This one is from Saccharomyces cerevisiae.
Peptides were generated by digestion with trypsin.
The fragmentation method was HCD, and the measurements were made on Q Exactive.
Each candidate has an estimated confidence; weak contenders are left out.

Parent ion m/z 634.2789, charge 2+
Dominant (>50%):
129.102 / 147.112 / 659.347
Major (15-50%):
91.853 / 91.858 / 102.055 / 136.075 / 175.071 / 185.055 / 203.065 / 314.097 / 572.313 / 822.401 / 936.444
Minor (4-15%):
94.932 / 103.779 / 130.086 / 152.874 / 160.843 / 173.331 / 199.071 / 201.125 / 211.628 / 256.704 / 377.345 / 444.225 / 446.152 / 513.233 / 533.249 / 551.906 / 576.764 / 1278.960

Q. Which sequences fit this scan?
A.
  DSENYSGRPDK	0.99

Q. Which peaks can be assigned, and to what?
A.
| m/z | ion |
|---|---|
| 659.347 | y6 |
| 147.112 | y1 |
| 129.102 | y1-H2O |
| 102.055 | immonium E |
| 314.097 | b3-H2O |
| 936.444 | y8 |
| 572.313 | y5 |
| 822.401 | y7 |
| 185.055 | b2-H2O |
| 136.075 | immonium Y |
| 175.071 | a2 |
| 203.065 | b2 |
| 533.249 | y9^2 |
| 130.086 | y1-NH3 |
| 576.764 | y10^2 |
| 446.152 | b4 |

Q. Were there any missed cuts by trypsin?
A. No, none.